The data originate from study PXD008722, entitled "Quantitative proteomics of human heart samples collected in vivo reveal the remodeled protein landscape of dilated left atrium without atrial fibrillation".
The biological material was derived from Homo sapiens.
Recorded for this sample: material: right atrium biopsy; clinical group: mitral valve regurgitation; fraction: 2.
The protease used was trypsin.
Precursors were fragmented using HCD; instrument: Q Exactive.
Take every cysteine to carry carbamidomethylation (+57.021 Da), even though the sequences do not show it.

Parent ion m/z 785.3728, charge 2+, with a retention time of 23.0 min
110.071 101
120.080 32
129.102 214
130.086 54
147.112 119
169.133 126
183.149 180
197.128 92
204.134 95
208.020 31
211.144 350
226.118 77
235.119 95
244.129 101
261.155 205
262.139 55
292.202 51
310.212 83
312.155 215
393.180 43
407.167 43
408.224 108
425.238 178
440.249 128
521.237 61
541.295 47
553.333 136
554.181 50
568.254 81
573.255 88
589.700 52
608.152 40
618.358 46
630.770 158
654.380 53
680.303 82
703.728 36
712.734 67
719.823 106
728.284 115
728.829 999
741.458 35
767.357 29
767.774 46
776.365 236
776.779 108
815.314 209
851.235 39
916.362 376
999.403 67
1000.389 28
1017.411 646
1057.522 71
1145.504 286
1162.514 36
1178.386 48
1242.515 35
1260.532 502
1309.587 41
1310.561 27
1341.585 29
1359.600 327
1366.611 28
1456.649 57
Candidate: LPVDKTTSCCFGGK (confidence 0.99)
Mods: only the fixed ones; Chemical formula: C66H108N18O22S2; Monoisotopic mass: 1568.7327 Da; Error: -1.1 ppm; Bond coverage: 13 of 13; From protein: Regucalcin (RGN, Q15493); Protein positions: 240-253; Taxon: Homo sapiens; Precursor neutral mass: 1568.731 Da
Fragment ions: {"imm F": 120.080, "y1-18": 129.102, "y1-17": 130.086, "y1": 147.112, "int(PV-28)": 169.133, "a2": 183.149, "int(PV)": 197.128, "y2": 204.134, "b2": 211.144, "y3-17": 244.129, "y3": 261.155, "b3-18": 292.202, "b3": 310.212, "int(PVD)": 312.155, "y4": 408.224, "b4": 425.238, "int(PVDK)": 440.249, "int(PVDKT)": 541.295, "b5": 553.333, "y5": 568.254, "y10^2": 573.255, "y11^2": 630.770, "b6": 654.380, "y12^2": 680.303, "y13-18^2": 719.823, "y6": 728.284, "y13^2": 728.829, "parent-18^2": 776.365, "y7": 815.314, "y8": 916.362, "y9-18": 999.403, "y9-17": 1000.389, "y9": 1017.411, "y10": 1145.504, "b10": 1162.514, "y11-18": 1242.515, "y11": 1260.532, "b11": 1309.587, "y12-18": 1341.585, "y12": 1359.600, "b12": 1366.611, "y13": 1456.649}